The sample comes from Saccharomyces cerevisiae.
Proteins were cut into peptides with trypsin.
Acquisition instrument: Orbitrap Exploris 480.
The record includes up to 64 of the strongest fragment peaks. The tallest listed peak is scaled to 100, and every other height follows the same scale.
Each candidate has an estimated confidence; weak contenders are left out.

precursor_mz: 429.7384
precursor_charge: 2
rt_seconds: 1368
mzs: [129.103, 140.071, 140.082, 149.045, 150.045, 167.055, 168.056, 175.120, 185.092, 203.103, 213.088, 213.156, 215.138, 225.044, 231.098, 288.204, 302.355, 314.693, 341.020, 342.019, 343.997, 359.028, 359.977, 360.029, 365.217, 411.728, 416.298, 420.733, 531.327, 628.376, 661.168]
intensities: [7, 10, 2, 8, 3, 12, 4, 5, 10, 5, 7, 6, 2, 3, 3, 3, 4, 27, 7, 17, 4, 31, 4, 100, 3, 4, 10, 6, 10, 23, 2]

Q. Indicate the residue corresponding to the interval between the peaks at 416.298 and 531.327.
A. A gap of 115.029 fits aspartate (D), residue mass 115.027.

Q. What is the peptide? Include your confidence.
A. ETPDKLR
Confidence: firm, 99%

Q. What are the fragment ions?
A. 175.120 -> y1, 288.204 -> y2, 416.298 -> y3, 531.327 -> y4, 628.376 -> y5, 314.693 -> y5++, 365.217 -> y6++, 231.098 -> b2, 213.088 -> b2-H2O, 203.103 -> a2, 420.733 -> precursor-H2O++

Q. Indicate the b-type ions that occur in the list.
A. b2.

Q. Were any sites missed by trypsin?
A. n = 1; after K5.